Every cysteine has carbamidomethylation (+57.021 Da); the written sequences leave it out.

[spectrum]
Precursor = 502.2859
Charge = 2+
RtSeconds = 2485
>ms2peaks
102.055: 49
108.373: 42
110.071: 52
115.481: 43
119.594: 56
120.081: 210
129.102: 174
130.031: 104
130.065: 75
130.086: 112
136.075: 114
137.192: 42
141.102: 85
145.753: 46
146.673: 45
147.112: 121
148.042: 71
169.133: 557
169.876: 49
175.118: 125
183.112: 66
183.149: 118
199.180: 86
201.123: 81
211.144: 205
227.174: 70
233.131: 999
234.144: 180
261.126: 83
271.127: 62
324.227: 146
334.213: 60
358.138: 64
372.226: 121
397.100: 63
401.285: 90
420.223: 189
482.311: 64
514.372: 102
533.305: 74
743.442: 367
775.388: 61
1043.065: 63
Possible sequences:
* M(ox)LPLIWSK 99%
Formula: C48H78N10O11S
Monoisotopic mass: 1002.5572 Da
Error: +0.0 ppm
Backbone bonds with an ion: 5 of 7
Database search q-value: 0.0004
Protein match: Condensin complex subunit 1 (NCAPD2, Q15021)
Position in protein: 678-685
Organism: Homo sapiens
Observed mass: 1002.557 Da
Order not fixed by the main ion series: M1-L2, P3-L4
What each peak is: 147.112 [y1], 234.144 [y2], 420.223 [y3], 533.305 [y4], 743.442 [y6], 372.226 [y6 2+], 261.126 [b2], 129.102 [y1-H2O], 130.086 [y1-NH3], 233.131 [a2], 183.149 [internal-LP-CO], 199.180 [internal-LI-CO], 211.144 [internal-LP], 227.174 [internal-LI], 324.227 [internal-LPL]

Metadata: organism=Homo sapiens. The enzyme used for digestion was trypsin. Instrument and fragmentation method: Q Exactive, HCD.